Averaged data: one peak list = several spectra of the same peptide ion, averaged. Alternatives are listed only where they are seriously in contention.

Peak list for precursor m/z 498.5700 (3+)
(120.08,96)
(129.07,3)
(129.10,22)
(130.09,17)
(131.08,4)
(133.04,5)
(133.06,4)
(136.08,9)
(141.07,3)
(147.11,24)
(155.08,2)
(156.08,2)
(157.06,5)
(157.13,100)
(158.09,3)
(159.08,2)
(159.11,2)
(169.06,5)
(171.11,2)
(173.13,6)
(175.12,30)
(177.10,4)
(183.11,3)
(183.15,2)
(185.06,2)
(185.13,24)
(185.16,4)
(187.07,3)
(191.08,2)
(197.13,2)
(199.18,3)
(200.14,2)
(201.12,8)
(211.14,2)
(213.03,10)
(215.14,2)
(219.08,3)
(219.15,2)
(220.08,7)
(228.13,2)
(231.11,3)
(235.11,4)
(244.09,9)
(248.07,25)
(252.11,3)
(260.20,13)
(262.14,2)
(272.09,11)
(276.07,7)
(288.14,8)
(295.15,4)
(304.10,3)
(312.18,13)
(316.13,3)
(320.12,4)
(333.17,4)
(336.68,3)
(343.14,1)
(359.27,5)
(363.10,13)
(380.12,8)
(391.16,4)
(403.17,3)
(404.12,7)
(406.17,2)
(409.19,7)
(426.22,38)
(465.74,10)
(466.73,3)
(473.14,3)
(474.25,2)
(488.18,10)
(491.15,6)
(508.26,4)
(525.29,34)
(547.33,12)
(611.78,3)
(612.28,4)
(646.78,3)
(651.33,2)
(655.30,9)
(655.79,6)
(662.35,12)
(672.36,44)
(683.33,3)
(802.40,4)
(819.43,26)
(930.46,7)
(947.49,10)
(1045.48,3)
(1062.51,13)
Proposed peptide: ALSC[Carbamidomethyl]DQFFVNHR [almost certain]
PTMs: carbamidomethylation on C4; Chemical formula: C65H96N20O19S; Matched intensity: 67%; Organism: Escherichia coli; Residues the ladder does not order: A1-L2
Matched peaks: a2+ = 157.13 | immonium F = 120.08 | y5+ = 672.36 | y3+ = 426.22 | y4+ = 525.29 | y1+ = 175.12 | y6+ = 819.43 | int SC[Carbamidomethyl] = 248.07 | b2+ = 185.13 | y8+ = 1062.51 | y2+ = 312.18 | int SC[Carbamidomethyl]D = 363.10 | y7+ = 947.49 | y7-NH3++ = 465.74 | int DQ = 244.09 | int LS = 201.12 | y7-NH3+ = 930.46 | int C[Carbamidomethyl]DQ = 404.12 | int C[Carbamidomethyl]D = 276.07 | y3-NH3+ = 409.19 | int SC[Carbamidomethyl]-CO = 220.08 | int SC[Carbamidomethyl]DQ = 491.15 | int LS-CO = 173.13 | immonium C(cam) = 133.04 | y4-NH3+ = 508.26 | y2-NH3+ = 295.15 | int DQF = 391.16 | y9++ isotope = 612.28 | y6-NH3+ = 802.40 | y1-NH3+ = 158.09 | int LS-H2O = 183.11 | y5++ = 336.68 | y9++ = 611.78 | y10-NH3++ = 646.78 | y8-NH3+ = 1045.48 | int NH = 252.11 | y7++ = 474.25

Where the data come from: Sample from Escherichia coli. Fragmentation by HCD.